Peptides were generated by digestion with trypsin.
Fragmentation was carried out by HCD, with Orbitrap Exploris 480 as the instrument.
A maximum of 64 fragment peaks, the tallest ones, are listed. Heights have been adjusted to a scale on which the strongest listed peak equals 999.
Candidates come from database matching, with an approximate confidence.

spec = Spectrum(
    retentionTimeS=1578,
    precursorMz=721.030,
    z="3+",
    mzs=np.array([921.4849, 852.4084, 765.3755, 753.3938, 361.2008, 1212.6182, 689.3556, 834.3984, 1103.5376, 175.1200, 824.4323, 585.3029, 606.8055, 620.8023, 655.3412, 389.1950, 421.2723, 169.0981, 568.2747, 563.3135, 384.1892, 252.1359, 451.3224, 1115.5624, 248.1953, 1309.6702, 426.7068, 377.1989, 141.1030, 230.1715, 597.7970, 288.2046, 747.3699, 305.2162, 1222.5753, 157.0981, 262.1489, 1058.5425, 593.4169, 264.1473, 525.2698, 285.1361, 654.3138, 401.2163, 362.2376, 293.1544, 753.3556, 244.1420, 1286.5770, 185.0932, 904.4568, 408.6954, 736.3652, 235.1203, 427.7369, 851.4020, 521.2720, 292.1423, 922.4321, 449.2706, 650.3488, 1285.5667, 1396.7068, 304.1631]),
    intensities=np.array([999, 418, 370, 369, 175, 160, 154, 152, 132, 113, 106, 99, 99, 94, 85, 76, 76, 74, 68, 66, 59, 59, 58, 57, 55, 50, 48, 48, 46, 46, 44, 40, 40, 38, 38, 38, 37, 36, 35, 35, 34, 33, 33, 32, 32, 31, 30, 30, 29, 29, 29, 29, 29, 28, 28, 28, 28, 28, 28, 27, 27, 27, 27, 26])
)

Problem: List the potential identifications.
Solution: [TMTpro]-GSNSDSPPGHPAPAPSPER 99%

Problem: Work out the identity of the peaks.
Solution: 921.4849 y9, 852.4084 b6, 765.3755 b5, 753.3938 y7, 1212.6182 y12, 834.3984 b6-H2O, 1103.5376 b9, 175.1200 y1, 824.4323 y8, 585.3029 y5, 620.8023 b10²⁺, 655.3412 y13²⁺, 389.1950 internal-PPGH, 421.2723 a2, 169.0981 internal-PA, 568.2747 y5-NH3, 563.3135 b3, 384.1892 y3-NH3, 252.1359 internal-PPG, 1115.5624 y11, 1309.6702 y13, 377.1989 y7²⁺, 141.1030 internal-PA-CO, 747.3699 b5-H2O, 305.2162 intact tag, 1222.5753 b10-H2O, 157.0981 internal-SP-CO, 1058.5425 y10, 401.2163 y3, 362.2376 b1, 293.1544 y5²⁺, 185.0932 internal-SP, 904.4568 y9-NH3, 736.3652 y7-NH3, 235.1203 internal-HP, 521.2720 internal-PAPAPS, 292.1423 internal-PGH, 449.2706 b2, 650.3488 b4, 1396.7068 y14, 304.1631 y2

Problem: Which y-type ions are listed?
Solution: y1, y2, y3, y5, y7, y8, y9, y10, y11, y12, y13 and y14.

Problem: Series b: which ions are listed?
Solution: b1, b2, b3, b4, b5, b6, b9 and b10.

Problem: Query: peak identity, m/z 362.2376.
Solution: The peak at m/z 362.2376 is assigned to b1, which represents the first residue (G), charge 1+.

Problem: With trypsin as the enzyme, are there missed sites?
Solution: No, none.